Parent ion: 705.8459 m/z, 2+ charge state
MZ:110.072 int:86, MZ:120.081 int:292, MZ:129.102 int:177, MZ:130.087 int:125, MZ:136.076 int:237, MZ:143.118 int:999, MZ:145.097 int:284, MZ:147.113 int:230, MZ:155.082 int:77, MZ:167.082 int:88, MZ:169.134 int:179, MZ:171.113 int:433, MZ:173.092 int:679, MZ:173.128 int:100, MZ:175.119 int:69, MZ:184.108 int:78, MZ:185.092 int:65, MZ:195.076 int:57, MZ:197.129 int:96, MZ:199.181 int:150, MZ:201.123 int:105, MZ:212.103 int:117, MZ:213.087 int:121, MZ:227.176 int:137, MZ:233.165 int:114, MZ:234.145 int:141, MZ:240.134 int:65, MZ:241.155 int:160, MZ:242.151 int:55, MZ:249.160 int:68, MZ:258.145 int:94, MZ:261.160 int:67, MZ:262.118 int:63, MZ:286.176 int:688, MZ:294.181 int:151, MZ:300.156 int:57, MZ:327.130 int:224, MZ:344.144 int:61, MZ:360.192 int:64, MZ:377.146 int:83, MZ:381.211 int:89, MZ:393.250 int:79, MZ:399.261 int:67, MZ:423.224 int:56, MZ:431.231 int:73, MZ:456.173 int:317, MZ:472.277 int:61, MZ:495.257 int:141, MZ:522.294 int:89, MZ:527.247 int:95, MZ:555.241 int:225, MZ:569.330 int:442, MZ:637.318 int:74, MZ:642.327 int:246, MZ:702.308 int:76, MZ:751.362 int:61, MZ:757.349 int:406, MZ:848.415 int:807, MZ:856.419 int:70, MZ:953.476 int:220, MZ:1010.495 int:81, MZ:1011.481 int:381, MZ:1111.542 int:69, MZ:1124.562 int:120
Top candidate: GIETGPVN[Deamidated]FNFSK - 99%
Chemical formula: C64H95N15O21
Precursor mass error: -3.9 ppm
Order taken from the database: G1-I2
Annotation: 147.11 y1+ | 234.15 y2+ | 381.21 y3+ | 495.26 y4+ | 642.33 y5+ | 757.35 y6+ | 856.42 y7+ | 953.48 y8+ | 1010.50 y9+ | 1111.54 y10+ | 171.11 b2+ | 300.16 b3+ | 129.10 y1-H2O+ | 130.09 y1-NH3+ | 751.36 b8-H2O+ | 143.12 a2+ | 377.15 internal N[Deamidated]FN | 120.08 imm. F

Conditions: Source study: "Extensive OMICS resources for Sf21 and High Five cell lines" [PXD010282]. The study covers Spodoptera frugiperda and Trichoplusia ni. Sample conditions: strain: Sf21; material: cells; extract: tryptic peptides, high pH reversed-phase prefractionated; method: MaxQuant Andromeda peak list, HCD FTMS. enzyme=trypsin. Fragments with a clear isotope pattern were recalculated as singly charged ions.